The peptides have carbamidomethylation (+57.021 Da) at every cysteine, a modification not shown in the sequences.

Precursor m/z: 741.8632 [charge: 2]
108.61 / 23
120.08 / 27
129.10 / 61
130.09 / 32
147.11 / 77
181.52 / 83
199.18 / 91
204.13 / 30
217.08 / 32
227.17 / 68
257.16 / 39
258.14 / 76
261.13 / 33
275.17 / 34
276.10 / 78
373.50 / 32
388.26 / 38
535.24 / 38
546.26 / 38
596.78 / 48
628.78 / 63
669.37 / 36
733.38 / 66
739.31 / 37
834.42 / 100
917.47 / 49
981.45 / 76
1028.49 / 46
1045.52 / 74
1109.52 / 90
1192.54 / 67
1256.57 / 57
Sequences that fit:
1. LLM[Oxidation]QM[Oxidation]TESELQK	0.99
Elemental formula: C61H107N15O23S2; Calculated monoisotopic mass: 1481.7106 Da; Precursor mass error: +0.9 ppm; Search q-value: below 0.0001; From protein: Pyrophosphate--fructose 6-phosphate 1-phosphotransferase (PFKII, A0A125YKV6); Neutral mass: 1481.712 Da; Order taken from the database: E7-E9
What each peak is: y1-H2O+ 129.10; y1-NH3+ 130.09; y1+ 147.11; a2+ 199.18; internal ES 217.08; b2+ 227.17; y2-H2O+ 257.16; y2-NH3+ 258.14; internal LM[Oxidation] 261.13; y2+ 275.17; internal M[Oxidation]Q 276.10; y3+ 388.26; y9-H2O++ 546.26; y10-CH4SO++ 596.78; y10++ 628.78; y6+ 733.38; y7+ 834.42; y8+ 981.45; y9-CH4SO+ 1045.52; y9+ 1109.52; y10+ 1256.57

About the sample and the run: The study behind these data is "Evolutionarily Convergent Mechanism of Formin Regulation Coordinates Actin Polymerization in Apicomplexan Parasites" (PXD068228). The sample material stems from Toxoplasma gondii ME49. Recorded for this sample: strain: ME49; extract: in-gel tryptic digest. The peptides result from digestion with trypsin. The instrument was Orbitrap Eclipse.